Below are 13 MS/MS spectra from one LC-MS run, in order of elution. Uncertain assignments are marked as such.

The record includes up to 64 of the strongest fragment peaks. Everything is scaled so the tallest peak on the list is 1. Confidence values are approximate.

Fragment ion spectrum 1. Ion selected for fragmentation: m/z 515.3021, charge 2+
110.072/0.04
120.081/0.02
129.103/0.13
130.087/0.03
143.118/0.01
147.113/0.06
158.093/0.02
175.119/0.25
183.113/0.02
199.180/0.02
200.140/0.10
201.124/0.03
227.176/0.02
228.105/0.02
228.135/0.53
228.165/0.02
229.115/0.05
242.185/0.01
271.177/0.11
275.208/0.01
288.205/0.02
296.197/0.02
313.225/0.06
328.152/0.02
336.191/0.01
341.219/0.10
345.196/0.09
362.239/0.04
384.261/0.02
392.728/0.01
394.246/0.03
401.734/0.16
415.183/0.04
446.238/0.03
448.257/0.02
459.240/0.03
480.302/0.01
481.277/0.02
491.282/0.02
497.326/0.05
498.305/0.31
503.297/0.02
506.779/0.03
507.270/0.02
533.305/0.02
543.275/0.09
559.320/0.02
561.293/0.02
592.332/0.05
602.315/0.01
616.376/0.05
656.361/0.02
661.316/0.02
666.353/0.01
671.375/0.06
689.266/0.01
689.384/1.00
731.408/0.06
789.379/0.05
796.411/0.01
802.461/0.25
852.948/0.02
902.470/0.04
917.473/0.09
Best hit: GGILPTESKK
Confidence in the match: confident, 99%
Next best: none
Modifications: none | Calculated mass: 1028.5866 Da | Precursor error: +2.9 ppm | Share of listed intensity explained: 63% | Protein match: O-phospho-L-seryl-tRNA:Cys-tRNA synthase (MMP1240, Q6LXV6) | Position in protein: 28-37
Peak assignments: 147.113 [y1]; 275.208 [y2]; 362.239 [y3]; 491.282 [y4]; 592.332 [y5]; 689.384 [y6]; 345.196 [y6 2+]; 802.461 [y7]; 401.734 [y7 2+]; 228.135 [b3]; 341.219 [b4]; 129.103 [y1-H2O]; 130.087 [y1-NH3]; 671.375 [y6-H2O]; 336.191 [y6-H2O 2+]; 392.728 [y7-H2O 2+]; 200.140 [a3]; 313.225 [a4]; 199.180 [int(IL-CO)]; 227.176 [int(IL)]; 328.152 [int(PTE)]; 415.183 [int(PTES)]; 543.275 [int(PTESK)]

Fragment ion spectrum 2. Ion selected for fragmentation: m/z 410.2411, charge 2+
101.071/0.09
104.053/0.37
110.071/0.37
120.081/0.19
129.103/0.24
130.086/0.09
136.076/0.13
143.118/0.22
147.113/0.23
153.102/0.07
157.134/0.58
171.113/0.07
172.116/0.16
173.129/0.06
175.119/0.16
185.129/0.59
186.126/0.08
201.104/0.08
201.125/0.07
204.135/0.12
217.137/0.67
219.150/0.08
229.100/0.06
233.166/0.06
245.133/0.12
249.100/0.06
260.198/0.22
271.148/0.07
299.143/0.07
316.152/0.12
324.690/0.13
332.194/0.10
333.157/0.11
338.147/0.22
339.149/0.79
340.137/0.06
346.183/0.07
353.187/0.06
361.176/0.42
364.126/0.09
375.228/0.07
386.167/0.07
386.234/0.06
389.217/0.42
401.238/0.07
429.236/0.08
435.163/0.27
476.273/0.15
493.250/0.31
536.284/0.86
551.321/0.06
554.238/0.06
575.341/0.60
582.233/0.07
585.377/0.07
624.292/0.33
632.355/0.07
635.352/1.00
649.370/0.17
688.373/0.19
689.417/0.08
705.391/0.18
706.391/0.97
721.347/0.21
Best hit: IAVFGQGK
Confidence in the match: confident, 99%
Next best: none
Modifications: none | Calculated mass: 818.4650 Da | Precursor error: +3.2 ppm | Share of listed intensity explained: 40% | Protein match: UDP-N-acetyl-D-mannosamine dehydrogenase (MMP0353, Q6M0B8) | Position in protein: 9-16
Peak assignments: 147.113 [y1]; 204.135 [y2]; 332.194 [y3]; 389.217 [y4]; 536.284 [y5]; 635.352 [y6]; 706.391 [y7]; 185.129 [b2]; 129.103 [y1-H2O]; 130.086 [y1-NH3]; 157.134 [a2]; 401.238 [precursor-H2O 2+]; 333.157 [int(FGQ)]; 101.071 [immonium Q]; 120.081 [immonium F]
Probably mixed in: VPMFGNR [z=2] - 175.119 [y1]; 346.183 [y3]; 493.250 [y4]; 624.292 [y5]; 721.347 [y6]

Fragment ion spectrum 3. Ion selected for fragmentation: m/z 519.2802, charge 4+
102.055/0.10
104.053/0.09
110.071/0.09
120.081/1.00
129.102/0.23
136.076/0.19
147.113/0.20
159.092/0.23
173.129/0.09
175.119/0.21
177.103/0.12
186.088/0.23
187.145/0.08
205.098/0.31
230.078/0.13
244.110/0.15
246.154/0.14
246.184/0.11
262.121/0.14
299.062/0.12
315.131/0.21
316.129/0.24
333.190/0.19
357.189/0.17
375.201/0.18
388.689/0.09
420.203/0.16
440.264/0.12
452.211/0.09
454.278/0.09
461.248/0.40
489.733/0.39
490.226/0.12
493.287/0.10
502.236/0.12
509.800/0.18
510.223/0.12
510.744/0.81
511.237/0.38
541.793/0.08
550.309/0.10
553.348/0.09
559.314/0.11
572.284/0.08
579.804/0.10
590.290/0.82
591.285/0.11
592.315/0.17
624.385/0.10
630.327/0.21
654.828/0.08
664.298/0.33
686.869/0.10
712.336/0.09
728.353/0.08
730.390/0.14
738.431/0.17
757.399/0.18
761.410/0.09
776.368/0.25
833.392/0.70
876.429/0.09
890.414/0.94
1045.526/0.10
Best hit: HEGHAKLVLNVDDEGIVTK
Confidence in the match: probable, 90%
Next best: none
Modifications: none | Calculated mass: 2073.0855 Da | Precursor error: +3.0 ppm | Share of listed intensity explained: 8% | Protein match: Coenzyme F420 hydrogenase subunit alpha (fruA, Q6LXG9) | Position in protein: 13-31
Peak assignments: 147.113 [y1]; 761.410 [y7]; 876.429 [y8]; 493.287 [b9 2+]; 550.309 [b10 2+]; 129.102 [y1-H2O]; 541.793 [b10-NH3 2+]; 102.055 [immonium E]; 110.071 [immonium H]

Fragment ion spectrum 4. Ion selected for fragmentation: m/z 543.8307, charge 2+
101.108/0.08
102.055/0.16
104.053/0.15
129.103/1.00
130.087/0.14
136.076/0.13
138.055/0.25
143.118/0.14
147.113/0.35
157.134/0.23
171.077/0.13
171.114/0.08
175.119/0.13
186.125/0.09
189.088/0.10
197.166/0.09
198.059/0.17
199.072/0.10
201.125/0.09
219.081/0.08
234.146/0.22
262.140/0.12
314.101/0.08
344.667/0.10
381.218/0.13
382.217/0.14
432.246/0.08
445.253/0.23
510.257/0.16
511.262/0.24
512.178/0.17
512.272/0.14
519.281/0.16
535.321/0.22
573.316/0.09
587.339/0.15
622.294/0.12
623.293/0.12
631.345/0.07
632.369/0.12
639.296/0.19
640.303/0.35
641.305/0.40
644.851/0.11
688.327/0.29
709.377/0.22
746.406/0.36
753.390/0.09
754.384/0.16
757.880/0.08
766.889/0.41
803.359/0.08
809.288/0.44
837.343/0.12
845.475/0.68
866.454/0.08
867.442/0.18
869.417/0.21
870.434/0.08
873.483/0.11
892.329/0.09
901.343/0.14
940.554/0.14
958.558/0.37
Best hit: KLVNLSGLDK
Confidence in the match: confident, 99%
Next best: none
Modifications: none | Calculated mass: 1085.6445 Da | Precursor error: +2.2 ppm | Share of listed intensity explained: 32% | Protein match: Acetylornithine aminotransferase (argD, Q6LY90) | Position in protein: 92-101
Peak assignments: 147.113 [y1]; 262.140 [y2]; 432.246 [y4]; 519.281 [y5]; 632.369 [y6]; 746.406 [y7]; 845.475 [y8]; 958.558 [y9]; 940.554 [b9]; 129.103 [y1-H2O]; 130.087 [y1-NH3]; 101.108 [a1]; 535.321 [precursor-NH3 2+]

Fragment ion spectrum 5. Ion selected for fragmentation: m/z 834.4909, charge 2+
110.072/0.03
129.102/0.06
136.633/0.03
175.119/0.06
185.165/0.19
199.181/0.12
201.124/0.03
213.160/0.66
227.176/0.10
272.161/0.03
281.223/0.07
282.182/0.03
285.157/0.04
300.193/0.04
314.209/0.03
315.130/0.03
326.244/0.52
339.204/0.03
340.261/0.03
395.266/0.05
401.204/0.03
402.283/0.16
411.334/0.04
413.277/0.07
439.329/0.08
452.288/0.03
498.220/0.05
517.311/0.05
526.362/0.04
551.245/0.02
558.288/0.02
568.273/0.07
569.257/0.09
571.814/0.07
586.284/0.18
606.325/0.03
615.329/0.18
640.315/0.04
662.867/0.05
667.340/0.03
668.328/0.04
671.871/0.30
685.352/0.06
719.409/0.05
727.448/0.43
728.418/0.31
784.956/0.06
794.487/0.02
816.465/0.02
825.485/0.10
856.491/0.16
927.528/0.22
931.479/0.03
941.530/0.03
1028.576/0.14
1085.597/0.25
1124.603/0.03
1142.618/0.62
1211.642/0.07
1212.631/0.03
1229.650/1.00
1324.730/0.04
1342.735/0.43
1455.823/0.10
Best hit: VLILSGGTAEPIDKVR
Confidence in the match: likely, 75%
Next best: VLILSGGTAEPLDKVR [unlikely, 25%]
I/L variants: identical fragment masses.
Peak assignments under the best match: 175.119 [y1]; 402.283 [y3]; 517.311 [y4]; 727.448 [y6]; 856.491 [y7]; 927.528 [y8]; 1028.576 [y9]; 1085.597 [y10]; 1142.618 [y11]; 571.814 [y11 2+]; 1229.650 [y12]; 615.329 [y12 2+]; 1342.735 [y13]; 671.871 [y13 2+]; 1455.823 [y14]; 728.418 [y14 2+]; 784.956 [y15 2+]; 213.160 [b2]; 326.244 [b3]; 439.329 [b4]; 526.362 [b5]; 941.530 [b10]; 1124.603 [y11-H2O]; 1211.642 [y12-H2O]; 1212.631 [y12-NH3]; 606.325 [y12-H2O 2+]; 1324.730 [y13-H2O]; 662.867 [y13-H2O 2+]; 719.409 [y14-H2O 2+]; 185.165 [a2]; 411.334 [a4]; 825.485 [precursor-H2O 2+]; 199.181 [int(LI-CO)]; 201.124 [int(LS)]; 227.176 [int(LI)]; 314.209 [int(ILS)]; 340.261 [int(LIL)]

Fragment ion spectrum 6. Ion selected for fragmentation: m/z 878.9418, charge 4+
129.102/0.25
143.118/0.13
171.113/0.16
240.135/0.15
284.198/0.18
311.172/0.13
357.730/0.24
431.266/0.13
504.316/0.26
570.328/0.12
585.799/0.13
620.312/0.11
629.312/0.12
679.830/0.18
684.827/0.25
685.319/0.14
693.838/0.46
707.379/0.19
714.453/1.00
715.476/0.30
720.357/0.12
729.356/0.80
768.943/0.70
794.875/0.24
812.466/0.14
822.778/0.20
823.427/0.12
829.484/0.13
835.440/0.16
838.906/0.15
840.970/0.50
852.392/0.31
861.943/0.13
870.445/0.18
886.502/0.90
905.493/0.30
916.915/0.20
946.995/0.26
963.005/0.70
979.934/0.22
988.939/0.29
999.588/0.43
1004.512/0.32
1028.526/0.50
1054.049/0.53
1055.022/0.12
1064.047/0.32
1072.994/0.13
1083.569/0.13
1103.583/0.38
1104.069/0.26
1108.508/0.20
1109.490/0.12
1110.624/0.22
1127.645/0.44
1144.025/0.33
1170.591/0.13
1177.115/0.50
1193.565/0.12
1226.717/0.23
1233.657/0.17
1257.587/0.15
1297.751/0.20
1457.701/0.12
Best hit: VGKDGIHGATFSSEAMDEGSPAAAVQIGDPITQKK
Confidence in the match: confident, 99%
Next best: none
Modifications: none | Calculated mass: 3511.7253 Da | Precursor error: +3.6 ppm | Share of listed intensity explained: 76% | Protein match: Phosphoribosylformylglycinamidine synthase subunit PurL (purL, Q6M0T9) | Position in protein: 453-487
Peak assignments: 504.316 [y4]; 714.453 [y6]; 357.730 [y6 2+]; 829.484 [y7]; 886.502 [y8]; 999.588 [y9]; 1127.645 [y10]; 1226.717 [y11]; 1297.751 [y12]; 768.943 [y15 2+]; 812.466 [y16 2+]; 840.970 [y17 2+]; 905.493 [y18 2+]; 963.005 [y19 2+]; 1028.526 [y20 2+]; 1064.047 [y21 2+]; 570.328 [b6]; 707.379 [b7]; 835.440 [b9]; 1083.569 [b11]; 1170.591 [b12]; 585.799 [b12 2+]; 629.312 [b13 2+]; 693.838 [b14 2+]; 1457.701 [b15]; 729.356 [b15 2+]; 794.875 [b16 2+]; 852.392 [b17 2+]; 916.915 [b18 2+]; 988.939 [b20 2+]; 1072.994 [b22 2+]; 1108.508 [b23 2+]; 1144.025 [b24 2+]; 1193.565 [b25 2+]; 1257.587 [b26 2+]; 1110.624 [y10-NH3]; 620.312 [b13-H2O 2+]; 684.827 [b14-H2O 2+]; 685.319 [b14-NH3 2+]; 720.357 [b15-H2O 2+]; 979.934 [b20-H2O 2+]; 129.102 [a2]; 143.118 [int(GI-CO)]; 171.113 [int(GI)]; 240.135 [int(PAA)]; 311.172 [int(PAAA)]

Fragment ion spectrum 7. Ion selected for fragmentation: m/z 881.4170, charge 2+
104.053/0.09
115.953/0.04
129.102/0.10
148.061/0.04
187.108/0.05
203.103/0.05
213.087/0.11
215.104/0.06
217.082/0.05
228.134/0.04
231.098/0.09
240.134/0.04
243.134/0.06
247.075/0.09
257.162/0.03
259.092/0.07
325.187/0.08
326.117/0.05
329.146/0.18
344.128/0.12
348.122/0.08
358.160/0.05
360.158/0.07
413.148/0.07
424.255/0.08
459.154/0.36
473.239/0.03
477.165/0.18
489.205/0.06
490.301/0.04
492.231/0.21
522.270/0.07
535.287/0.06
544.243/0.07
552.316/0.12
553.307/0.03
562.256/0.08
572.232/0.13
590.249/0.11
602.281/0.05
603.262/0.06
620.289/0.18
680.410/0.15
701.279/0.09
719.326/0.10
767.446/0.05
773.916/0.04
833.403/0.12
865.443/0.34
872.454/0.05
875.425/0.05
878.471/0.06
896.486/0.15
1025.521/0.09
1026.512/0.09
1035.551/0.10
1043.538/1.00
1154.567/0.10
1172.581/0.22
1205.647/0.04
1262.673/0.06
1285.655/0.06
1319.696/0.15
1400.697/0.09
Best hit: ETMDLEPLNVQKSEE
Confidence in the match: confident, 99%
Next best: none
Modifications: none | Calculated mass: 1760.8138 Da | Precursor error: +3.2 ppm | Share of listed intensity explained: 69% | Protein match: H(2)/formate:CoB-CoM heterodisulfide,ferredoxin reductase subunit C1 (hdrC1, Q6LY39) | Position in protein: 178-192
Peak assignments: 148.061 [y1]; 492.231 [y4]; 620.289 [y5]; 833.403 [y7]; 1043.538 [y9]; 522.270 [y9 2+]; 1172.581 [y10]; 1285.655 [y11]; 1400.697 [y12]; 231.098 [b2]; 477.165 [b4]; 590.249 [b5]; 259.092 [y2-H2O]; 602.281 [y5-H2O]; 603.262 [y5-NH3]; 1025.521 [y9-H2O]; 1026.512 [y9-NH3]; 1154.567 [y10-H2O]; 213.087 [b2-H2O]; 344.128 [b3-H2O]; 459.154 [b4-H2O]; 701.279 [b6-H2O]; 203.103 [a2]; 562.256 [a5]; 217.082 [int(SE)]; 228.134 [int(LN)]; 243.134 [int(LE)]; 247.075 [int(MD)]; 257.162 [int(QK)]; 325.187 [int(PLN)]; 348.122 [int(TMD)]; 358.160 [int(DLE)]; 360.158 [int(MDL)]; 424.255 [int(PLNV)]; 473.239 [int(QKSE)]; 489.205 [int(MDLE)]; 552.316 [int(PLNVQ)]; 680.410 [int(PLNVQK)]; 104.053 [immonium M]
Probably mixed in: DVNLGGGLGIPYDKNTK [z=2] - 215.104 [b2]; 329.146 [b3]; 490.301 [y4]; 865.443 [y7]; 896.486 [b10]; 1035.551 [y9]; 1205.647 [y11]; 1262.673 [y12]; 1319.696 [y13]

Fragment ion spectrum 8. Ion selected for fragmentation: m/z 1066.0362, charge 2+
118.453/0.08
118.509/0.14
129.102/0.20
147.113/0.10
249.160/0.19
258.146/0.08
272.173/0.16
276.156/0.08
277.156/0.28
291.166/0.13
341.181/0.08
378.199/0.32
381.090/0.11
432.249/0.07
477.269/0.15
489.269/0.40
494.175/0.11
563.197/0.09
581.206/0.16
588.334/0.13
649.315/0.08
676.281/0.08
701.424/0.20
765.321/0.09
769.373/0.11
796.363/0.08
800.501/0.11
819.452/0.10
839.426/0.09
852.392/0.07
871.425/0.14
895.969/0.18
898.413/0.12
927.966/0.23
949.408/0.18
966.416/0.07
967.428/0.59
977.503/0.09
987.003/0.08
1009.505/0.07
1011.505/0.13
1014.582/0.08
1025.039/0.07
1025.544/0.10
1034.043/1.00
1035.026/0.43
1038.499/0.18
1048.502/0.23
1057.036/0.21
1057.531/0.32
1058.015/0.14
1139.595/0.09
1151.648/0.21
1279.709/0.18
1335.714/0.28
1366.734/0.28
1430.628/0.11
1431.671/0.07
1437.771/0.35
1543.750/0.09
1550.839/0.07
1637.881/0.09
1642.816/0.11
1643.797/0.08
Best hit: IYLGSDM(ox)PVKIEYEVSGSK
Confidence in the match: confident, 99%
Next best: none
Modifications: oxidation on M7 | Calculated mass: 2130.0555 Da | Precursor error: +1.1 ppm | Share of listed intensity explained: 43% | Protein match: DNA polymerase sliding clamp (pcn, Q6LWJ8) | Position in protein: 221-239
Peak assignments: 147.113 [y1]; 291.166 [y3]; 378.199 [y4]; 477.269 [y5]; 769.373 [y7]; 898.413 [y8]; 1011.505 [y9]; 1139.595 [y10]; 1335.714 [y12]; 871.425 [y16 2+]; 927.966 [y17 2+]; 1009.505 [y18 2+]; 277.156 [b2]; 649.315 [b6]; 796.363 [b7]; 129.102 [y1-H2O]; 839.426 [y16-CH4SO 2+]; 895.969 [y17-CH4SO 2+]; 249.160 [a2]; 1034.043 [precursor-CH4SO 2+]; 1057.036 [precursor-H2O 2+]; 1057.531 [precursor-NH3 2+]; 258.146 [int(LGS)]

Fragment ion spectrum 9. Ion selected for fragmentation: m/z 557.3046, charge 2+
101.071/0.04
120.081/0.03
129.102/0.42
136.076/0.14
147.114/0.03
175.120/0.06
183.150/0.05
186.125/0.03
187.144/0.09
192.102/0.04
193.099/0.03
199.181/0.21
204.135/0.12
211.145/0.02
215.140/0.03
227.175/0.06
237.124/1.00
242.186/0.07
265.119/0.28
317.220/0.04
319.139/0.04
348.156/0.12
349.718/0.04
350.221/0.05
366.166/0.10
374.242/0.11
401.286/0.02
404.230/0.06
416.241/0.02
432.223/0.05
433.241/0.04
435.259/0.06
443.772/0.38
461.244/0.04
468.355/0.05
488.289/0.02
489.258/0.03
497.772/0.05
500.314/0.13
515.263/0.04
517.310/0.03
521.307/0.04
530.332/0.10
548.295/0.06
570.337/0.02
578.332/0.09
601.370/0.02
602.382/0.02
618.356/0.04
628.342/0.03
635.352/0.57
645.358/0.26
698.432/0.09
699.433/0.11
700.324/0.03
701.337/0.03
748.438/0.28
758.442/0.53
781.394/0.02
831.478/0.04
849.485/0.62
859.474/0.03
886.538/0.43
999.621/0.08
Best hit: TYTLGGFGIGK
Confidence in the match: confident, 99%
Next best: none
Modifications: none | Calculated mass: 1112.5866 Da | Precursor error: +7.2 ppm | Share of listed intensity explained: 56% | Protein match: Proteasome assembly chaperone family protein (MMP1611, Q6LWU3) | Position in protein: 117-127
Peak assignments: 147.114 [y1]; 204.135 [y2]; 317.220 [y3]; 374.242 [y4]; 521.307 [y5]; 578.332 [y6]; 635.352 [y7]; 748.438 [y8]; 849.485 [y9]; 265.119 [b2]; 366.166 [b3]; 129.102 [y1-H2O]; 186.125 [y2-H2O]; 831.478 [y9-H2O]; 416.241 [y9-H2O 2+]; 497.772 [y10-H2O 2+]; 348.156 [b3-H2O]; 461.244 [b4-H2O]; 237.124 [a2]; 548.295 [precursor-H2O 2+]; 187.144 [int(TL-CO)]; 215.140 [int(TL)]; 319.139 [int(GGFG)]; 120.081 [immonium F]; 136.076 [immonium Y]
Probably mixed in: ILKLDELIR [z=2] - 175.120 [y1]; 227.175 [b2]; 401.286 [y3]; 468.355 [b4]; 530.332 [y4]; 645.358 [y5]; 758.442 [y6]; 886.538 [y7]; 999.621 [y8]

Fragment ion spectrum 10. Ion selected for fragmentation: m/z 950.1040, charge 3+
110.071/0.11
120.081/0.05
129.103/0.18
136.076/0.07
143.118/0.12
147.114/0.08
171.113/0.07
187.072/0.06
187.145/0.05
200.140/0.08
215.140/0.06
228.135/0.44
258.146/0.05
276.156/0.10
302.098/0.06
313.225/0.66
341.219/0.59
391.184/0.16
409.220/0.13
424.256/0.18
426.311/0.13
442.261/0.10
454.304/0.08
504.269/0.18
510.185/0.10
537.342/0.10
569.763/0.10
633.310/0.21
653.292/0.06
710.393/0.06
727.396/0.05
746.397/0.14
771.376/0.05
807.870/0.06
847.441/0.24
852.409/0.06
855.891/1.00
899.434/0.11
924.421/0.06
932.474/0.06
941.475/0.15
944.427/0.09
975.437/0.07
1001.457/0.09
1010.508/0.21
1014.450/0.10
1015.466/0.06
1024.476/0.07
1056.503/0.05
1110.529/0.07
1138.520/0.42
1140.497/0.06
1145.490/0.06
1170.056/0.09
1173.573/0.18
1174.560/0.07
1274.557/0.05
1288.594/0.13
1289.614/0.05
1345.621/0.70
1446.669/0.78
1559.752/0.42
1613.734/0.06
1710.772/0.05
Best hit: (pyro)-QPGEDYKTVHPPLEEMDFVEDYAR
Confidence in the match: probable, 90%
Next best: none
Modifications: cyclisation to pyroglutamate on the N-terminus | Calculated mass: 2847.2698 Da | Precursor error: +7.2 ppm | Share of listed intensity explained: 31% | Protein match: Methyl-coenzyme M reductase subunit gamma (mcrG, Q6LWZ6) | Position in protein: 47-70
Peak assignments: 409.220 [y3]; 653.292 [y5]; 899.434 [y7]; 1014.450 [y8]; 1145.490 [y9]; 1274.557 [y10]; 1613.734 [y13]; 1710.772 [y14]; 855.891 [y14 2+]; 924.421 [y15 2+]; 1024.476 [y17 2+]; 1170.056 [y19 2+]; 510.185 [b5]; 1001.457 [b9]; 1138.520 [b10]; 569.763 [b10 2+]; 852.409 [b15 2+]; 975.437 [b17 2+]; 1015.466 [y17-H2O 2+]; 1110.529 [a10]; 944.427 [precursor-NH3 3+]; 302.098 [int(GED)]; 110.071 [immonium H]; 120.081 [immonium F]; 136.076 [immonium Y]
Probably mixed in: IGGILTGDYYTLEIDEK [z=2] - 147.114 [y1]; 171.113 [b2]; 228.135 [b3]; 276.156 [y2]; 341.219 [b4]; 391.184 [y3]; 454.304 [b5]; 504.269 [y4]; 633.310 [y5]; 727.396 [b8]; 746.397 [y6]; 847.441 [y7]; 1010.508 [y8]; 1173.573 [y9]; 1288.594 [y10]; 1345.621 [y11]; 1446.669 [y12]; 1559.752 [y13]

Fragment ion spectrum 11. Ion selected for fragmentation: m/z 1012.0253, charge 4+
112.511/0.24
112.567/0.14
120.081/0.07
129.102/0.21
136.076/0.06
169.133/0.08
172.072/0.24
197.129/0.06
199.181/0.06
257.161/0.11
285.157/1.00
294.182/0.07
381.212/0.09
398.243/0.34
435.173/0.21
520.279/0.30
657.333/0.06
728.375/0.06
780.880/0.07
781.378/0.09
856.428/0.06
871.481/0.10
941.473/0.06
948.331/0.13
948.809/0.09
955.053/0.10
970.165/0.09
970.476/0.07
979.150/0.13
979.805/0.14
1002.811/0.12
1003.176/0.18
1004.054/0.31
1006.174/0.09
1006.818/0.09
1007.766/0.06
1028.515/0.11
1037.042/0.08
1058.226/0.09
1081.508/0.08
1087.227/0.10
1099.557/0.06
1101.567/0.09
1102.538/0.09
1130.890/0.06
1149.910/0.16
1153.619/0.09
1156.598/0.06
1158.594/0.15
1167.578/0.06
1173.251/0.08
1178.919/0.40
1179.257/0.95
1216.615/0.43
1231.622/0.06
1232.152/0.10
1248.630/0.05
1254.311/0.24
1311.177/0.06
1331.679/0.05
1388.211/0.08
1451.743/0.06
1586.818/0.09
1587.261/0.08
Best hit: NGLIISGMSPDGKLAEFIELENHKYFIATQAHPEFK
Confidence in the match: confident, 99%
Next best: none
Modifications: none | Calculated mass: 4044.0455 Da | Precursor error: +6.6 ppm | Share of listed intensity explained: 63% | Protein match: CTP synthase (pyrG, Q6LYU4) | Position in protein: 478-513
Peak assignments: 294.182 [y2]; 520.279 [y4]; 657.333 [y5]; 728.375 [y6]; 856.428 [y7]; 1028.515 [y9]; 381.212 [y10 3+]; 1451.743 [y12]; 1037.042 [y17 2+]; 1101.567 [y18 2+]; 1231.622 [y20 2+]; 1331.679 [y22 2+]; 1388.211 [y23 2+]; 1586.818 [y27 2+]; 1058.226 [y27 3+]; 1087.227 [y28 3+]; 1130.890 [y29 3+]; 1149.910 [y30 3+]; 1178.919 [y31 3+]; 1216.615 [y32 3+]; 1254.311 [y33 3+]; 172.072 [b2]; 285.157 [b3]; 398.243 [b4]; 129.102 [y1-H2O]; 1099.557 [b21-NH3 2+]; 1156.598 [b22-NH3 2+]; 257.161 [a3]; 1007.766 [precursor-NH3 4+]; 120.081 [immonium F]; 136.076 [immonium Y]; 1179.257 [y31 3+ 13C]

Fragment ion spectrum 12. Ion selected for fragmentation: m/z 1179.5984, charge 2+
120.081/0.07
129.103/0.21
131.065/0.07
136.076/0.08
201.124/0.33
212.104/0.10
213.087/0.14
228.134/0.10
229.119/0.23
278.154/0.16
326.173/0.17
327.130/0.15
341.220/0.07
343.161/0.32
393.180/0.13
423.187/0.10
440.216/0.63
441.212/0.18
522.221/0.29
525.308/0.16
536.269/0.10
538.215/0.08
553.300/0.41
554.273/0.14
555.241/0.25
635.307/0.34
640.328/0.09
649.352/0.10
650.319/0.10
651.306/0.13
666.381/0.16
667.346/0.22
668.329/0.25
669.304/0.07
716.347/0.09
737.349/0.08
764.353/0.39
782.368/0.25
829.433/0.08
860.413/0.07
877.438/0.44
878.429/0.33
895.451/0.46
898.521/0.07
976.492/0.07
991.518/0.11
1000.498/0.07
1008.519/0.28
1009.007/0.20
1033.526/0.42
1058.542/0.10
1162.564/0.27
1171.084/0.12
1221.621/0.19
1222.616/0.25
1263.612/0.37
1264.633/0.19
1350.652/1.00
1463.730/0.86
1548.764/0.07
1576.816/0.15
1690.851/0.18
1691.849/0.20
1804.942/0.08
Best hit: DINPDLNIISTEGVLEIEDMK
Confidence in the match: confident, 99%
Next best: none
Modifications: none | Calculated mass: 2357.1672 Da | Precursor error: +6.4 ppm | Share of listed intensity explained: 78% | Protein match: Conserved hypothetical archaeal protein (MMP1217, Q6LXX8) | Position in protein: 129-149
Peak assignments: 278.154 [y2]; 393.180 [y3]; 522.221 [y4]; 635.307 [y5]; 764.353 [y6]; 877.438 [y7]; 976.492 [y8]; 1033.526 [y9]; 1162.564 [y10]; 1263.612 [y11]; 1350.652 [y12]; 1463.730 [y13]; 1576.816 [y14]; 1690.851 [y15]; 229.119 [b2]; 343.161 [b3]; 440.216 [b4]; 555.241 [b5]; 668.329 [b6]; 782.368 [b7]; 895.451 [b8]; 129.103 [y1-H2O]; 860.413 [y7-NH3]; 423.187 [b4-NH3]; 538.215 [b5-NH3]; 650.319 [b6-H2O]; 651.306 [b6-NH3]; 878.429 [b8-NH3]; 991.518 [b9-NH3]; 201.124 [a2]; 640.328 [a6]; 1171.084 [precursor-NH3 2+]; 212.104 [int(NP)]; 213.087 [int(PD)]; 228.134 [int(IN)]; 326.173 [int(PDL)]; 327.130 [int(NPD)]; 341.220 [int(LNI)]; 553.300 [int(PDLNI)]; 666.381 [int(PDLNII)]; 1691.849 [y15 13C]

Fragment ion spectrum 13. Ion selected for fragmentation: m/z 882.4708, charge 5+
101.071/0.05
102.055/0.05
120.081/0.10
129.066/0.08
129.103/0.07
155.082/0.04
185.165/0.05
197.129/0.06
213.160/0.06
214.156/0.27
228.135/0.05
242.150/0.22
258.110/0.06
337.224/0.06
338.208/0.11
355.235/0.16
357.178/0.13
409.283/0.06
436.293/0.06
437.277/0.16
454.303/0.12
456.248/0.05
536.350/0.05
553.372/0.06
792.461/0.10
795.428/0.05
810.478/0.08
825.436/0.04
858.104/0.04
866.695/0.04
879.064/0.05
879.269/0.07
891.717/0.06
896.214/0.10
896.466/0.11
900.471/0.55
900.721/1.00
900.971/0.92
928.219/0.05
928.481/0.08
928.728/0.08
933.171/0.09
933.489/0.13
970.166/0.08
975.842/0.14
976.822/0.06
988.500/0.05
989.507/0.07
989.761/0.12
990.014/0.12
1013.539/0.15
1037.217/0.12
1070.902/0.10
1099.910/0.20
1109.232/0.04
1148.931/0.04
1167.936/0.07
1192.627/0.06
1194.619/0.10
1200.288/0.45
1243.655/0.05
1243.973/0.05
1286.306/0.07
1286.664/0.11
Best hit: QIIVVGAEPGFSTAIQNIADHVIRVEEDFELDKEKLEQK
Confidence in the match: probable, 90%
Next best: none
Modifications: none | Calculated mass: 4407.2962 Da | Precursor error: +4.9 ppm | Share of listed intensity explained: 43% | Protein match: NYN domain-containing protein (MMP1050, Q6LYE1) | Position in protein: 129-167
Peak assignments: 1192.627 [y19 2+]; 795.428 [y19 3+]; 975.842 [y24 3+]; 1013.539 [y25 3+]; 1037.217 [y26 3+]; 1070.902 [y27 3+]; 1099.910 [y28 3+]; 1148.931 [y29 3+]; 1167.936 [y30 3+]; 1200.288 [y31 3+]; 242.150 [b2]; 355.235 [b3]; 454.303 [b4]; 553.372 [b5]; 810.478 [b8]; 129.103 [y1-H2O]; 337.224 [b3-H2O]; 338.208 [b3-NH3]; 436.293 [b4-H2O]; 437.277 [b4-NH3]; 536.350 [b5-NH3]; 792.461 [b8-H2O]; 101.071 [a1]; 214.156 [a2]; 879.064 [precursor-NH3 5+]; 228.135 [int(VGA)]; 258.110 [int(GAE)]; 357.178 [int(VGAE)]; 102.055 [immonium E]; 120.081 [immonium F]; 879.269 [precursor-NH3 5+ 13C]

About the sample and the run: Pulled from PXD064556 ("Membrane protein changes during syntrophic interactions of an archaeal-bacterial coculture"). The study's record names Nitratidesulfovibrio vulgaris str. Hildenborough and Methanococcus maripaludis S2. The study examines how membrane proteins change when the methanogenic archaeon Methanococcus maripaludis grows in syntrophic coculture with the bacterium Desulfovibrio vulgaris. Monocultures of each partner and cocultures were grown anaerobically in CCMA medium to stationary phase, in 5 biological replicates each, and analysed by label-free proteomics. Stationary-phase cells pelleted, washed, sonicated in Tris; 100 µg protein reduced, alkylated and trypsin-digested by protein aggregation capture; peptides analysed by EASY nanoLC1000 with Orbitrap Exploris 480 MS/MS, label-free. Protease: trypsin. Mass spectrometer Orbitrap Exploris 480, fragmentation HCD.